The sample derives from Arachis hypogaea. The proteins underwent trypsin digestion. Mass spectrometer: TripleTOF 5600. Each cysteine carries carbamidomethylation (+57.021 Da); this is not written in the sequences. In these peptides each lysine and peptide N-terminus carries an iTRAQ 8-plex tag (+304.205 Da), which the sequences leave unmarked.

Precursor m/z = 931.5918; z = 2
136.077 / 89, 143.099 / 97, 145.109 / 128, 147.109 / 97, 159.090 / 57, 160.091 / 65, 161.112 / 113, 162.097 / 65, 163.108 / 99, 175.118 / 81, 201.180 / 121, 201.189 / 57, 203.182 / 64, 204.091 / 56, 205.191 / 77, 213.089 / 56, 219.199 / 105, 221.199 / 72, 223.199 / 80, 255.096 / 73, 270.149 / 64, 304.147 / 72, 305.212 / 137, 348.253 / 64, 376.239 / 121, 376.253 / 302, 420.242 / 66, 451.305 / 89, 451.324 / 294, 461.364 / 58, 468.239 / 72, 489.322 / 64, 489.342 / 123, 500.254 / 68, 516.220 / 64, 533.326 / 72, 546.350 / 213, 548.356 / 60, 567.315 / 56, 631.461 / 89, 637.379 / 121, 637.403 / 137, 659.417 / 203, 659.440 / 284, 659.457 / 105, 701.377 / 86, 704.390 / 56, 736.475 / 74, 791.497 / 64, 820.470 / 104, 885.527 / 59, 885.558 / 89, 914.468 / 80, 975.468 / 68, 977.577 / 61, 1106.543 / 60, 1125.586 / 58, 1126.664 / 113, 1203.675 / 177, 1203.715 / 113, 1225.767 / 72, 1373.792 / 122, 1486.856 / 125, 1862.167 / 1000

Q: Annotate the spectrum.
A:
451.324,y1 +K
637.403,y2 +W
736.475,y3 +V
1203.715,y7
1373.792,y9 +GL
376.253,b1 +A
489.342,b2 +L
546.350,b3 +G
659.440,b4 +L
885.527,b6 +PE
1126.664,b8 +IQ
1225.767,b9 +V
348.253,a1
567.315,internal-PEIQV
159.090,W immonium

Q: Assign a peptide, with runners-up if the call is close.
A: ALGLPEIQVWK (secure)

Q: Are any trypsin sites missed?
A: Zero.

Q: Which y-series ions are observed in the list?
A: y1, y2, y3, y7 and y9.

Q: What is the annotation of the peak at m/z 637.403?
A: The signal at m/z 637.403 is annotated y2: the last 2 residues (WK), charge 1+.